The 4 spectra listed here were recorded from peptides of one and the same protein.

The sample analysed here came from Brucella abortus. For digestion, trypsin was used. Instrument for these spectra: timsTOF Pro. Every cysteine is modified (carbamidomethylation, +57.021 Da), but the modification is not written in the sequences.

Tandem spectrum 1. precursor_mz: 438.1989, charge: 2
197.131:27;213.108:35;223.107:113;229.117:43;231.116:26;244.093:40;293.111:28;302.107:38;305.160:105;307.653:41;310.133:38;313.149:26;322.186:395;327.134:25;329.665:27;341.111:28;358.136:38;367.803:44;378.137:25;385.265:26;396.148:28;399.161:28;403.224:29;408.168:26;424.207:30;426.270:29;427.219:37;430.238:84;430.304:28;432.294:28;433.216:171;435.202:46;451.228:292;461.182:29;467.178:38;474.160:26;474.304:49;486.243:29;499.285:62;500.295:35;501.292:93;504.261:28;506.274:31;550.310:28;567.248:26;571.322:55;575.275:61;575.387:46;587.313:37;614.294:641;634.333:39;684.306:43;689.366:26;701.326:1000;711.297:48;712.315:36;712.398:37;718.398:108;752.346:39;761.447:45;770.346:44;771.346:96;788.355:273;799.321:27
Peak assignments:
| m/z | ion |
|---|---|
| 322.186 | y2 |
| 451.228 | y3 |
| 614.294 | y4 |
| 307.653 | y4++ |
| 701.326 | y5 |
| 788.355 | y6 |
| 305.160 | y2-NH3 |
| 433.216 | y3-H2O |
| 684.306 | y5-NH3 |
| 770.346 | y6-H2O |
| 244.093 | b3-H2O |
| 293.111 | internal YE |
| 467.178 | internal SSYE |
Likeliest peptide: SSSYEFR - 99%

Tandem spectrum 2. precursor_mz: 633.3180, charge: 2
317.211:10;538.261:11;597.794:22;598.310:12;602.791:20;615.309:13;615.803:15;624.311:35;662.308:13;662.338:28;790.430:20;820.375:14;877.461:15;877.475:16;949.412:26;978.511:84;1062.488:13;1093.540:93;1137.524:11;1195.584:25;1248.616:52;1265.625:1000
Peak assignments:
| m/z | ion |
|---|---|
| 662.338 | y6 |
| 790.430 | y7 |
| 877.461 | y8 |
| 978.511 | y9 |
| 1093.540 | y10 |
| 597.794 | y11++ |
| 820.375 | b8 |
| 949.412 | b9 |
| 1062.488 | b10 |
| 538.261 | y10-H2O++ |
| 624.311 | parent-H2O++ |
| 1265.625 | parent |
Likeliest peptide: ATDTSKTDEIGK - 99%

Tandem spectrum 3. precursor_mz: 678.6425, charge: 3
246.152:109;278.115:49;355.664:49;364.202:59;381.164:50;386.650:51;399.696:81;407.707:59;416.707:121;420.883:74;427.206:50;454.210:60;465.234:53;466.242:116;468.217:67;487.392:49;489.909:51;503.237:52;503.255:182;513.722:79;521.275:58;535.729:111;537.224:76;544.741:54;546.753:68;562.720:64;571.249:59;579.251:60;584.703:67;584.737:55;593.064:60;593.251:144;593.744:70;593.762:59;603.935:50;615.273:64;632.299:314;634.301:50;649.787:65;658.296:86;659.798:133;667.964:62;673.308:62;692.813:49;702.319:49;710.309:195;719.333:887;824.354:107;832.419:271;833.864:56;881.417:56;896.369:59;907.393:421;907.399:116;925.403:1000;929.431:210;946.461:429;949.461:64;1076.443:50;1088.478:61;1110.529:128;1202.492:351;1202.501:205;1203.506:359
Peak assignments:
| m/z | ion |
|---|---|
| 246.152 | y2 |
| 503.255 | y4 |
| 632.299 | y5 |
| 719.333 | y6 |
| 832.419 | y7 |
| 416.707 | y7++ |
| 946.461 | y8 |
| 466.242 | b4 |
| 710.309 | b6 |
| 355.664 | b6++ |
| 824.354 | b7 |
| 925.403 | b8 |
| 1088.478 | b9 |
| 544.741 | b9++ |
| 1202.501 | b10 |
| 658.296 | b11++ |
| 615.273 | y5-NH3 |
| 702.319 | y6-NH3 |
| 407.707 | y7-H2O++ |
| 929.431 | y8-NH3 |
| 546.753 | y9-NH3++ |
| 907.393 | b8-H2O |
| 535.729 | b9-H2O++ |
| 593.251 | b10-NH3++ |
| 649.787 | b11-NH3++ |
| 692.813 | b12-H2O++ |
| 278.115 | internal YN |
Likeliest peptide: HTLNEDNTYNLSEEQAR - 99%

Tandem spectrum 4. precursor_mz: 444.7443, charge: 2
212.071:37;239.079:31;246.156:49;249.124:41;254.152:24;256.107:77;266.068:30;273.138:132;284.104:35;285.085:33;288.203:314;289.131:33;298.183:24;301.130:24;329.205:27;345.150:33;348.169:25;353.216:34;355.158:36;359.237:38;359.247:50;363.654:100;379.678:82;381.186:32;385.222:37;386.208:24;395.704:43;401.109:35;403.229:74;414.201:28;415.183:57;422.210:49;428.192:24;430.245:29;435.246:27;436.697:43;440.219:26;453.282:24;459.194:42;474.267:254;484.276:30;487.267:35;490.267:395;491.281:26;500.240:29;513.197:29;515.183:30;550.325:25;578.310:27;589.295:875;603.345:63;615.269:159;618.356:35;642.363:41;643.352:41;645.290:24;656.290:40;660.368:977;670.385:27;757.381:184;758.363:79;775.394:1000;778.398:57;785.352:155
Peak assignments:
| m/z | ion |
|---|---|
| 288.203 | y2 |
| 403.229 | y3 |
| 490.267 | y4 |
| 603.345 | y5 |
| 660.368 | y6 |
| 775.394 | y7 |
| 385.222 | y3-H2O |
| 386.208 | y3-NH3 |
| 757.381 | y7-H2O |
| 758.363 | y7-NH3 |
Likeliest peptide: IDGISDLR - 99%

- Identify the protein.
  DNA gyrase subunit A (gyrA, Q57D40).

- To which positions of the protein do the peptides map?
  IDGISDLR (289-296), HTLNEDNTYNLSEEQAR (435-451), SSSYEFR (810-816), ATDTSKTDEIGK (827-838).

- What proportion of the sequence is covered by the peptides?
  The peptides cover 44 of the 922 residues, i.e. 5%.